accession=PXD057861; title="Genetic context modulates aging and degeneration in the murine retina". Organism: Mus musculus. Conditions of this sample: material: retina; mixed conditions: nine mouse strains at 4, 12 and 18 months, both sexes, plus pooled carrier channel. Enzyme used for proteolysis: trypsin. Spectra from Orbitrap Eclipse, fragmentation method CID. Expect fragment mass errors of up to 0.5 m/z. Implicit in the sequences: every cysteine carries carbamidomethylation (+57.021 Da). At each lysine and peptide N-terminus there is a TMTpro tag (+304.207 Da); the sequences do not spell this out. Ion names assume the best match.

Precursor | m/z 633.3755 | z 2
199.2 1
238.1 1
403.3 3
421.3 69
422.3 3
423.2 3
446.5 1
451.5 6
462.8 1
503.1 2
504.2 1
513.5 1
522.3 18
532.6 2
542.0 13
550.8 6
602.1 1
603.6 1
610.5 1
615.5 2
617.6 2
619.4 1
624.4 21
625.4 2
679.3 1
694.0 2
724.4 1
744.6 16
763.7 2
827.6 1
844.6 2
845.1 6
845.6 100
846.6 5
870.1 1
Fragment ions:
* 421.3 = y4
* 522.3 = y5
* 744.6 = b4
* 845.6 = b5
* 403.3 = y4-H2O
* 624.4 = precursor-H2O²⁺
* 422.3 = y4+i
* 846.6 = b5+i
Rank 1: LNVLTPTGF
Estimated probability: 75%
Other possibilities: something else 25%
Neutral mass: 1264.736 Da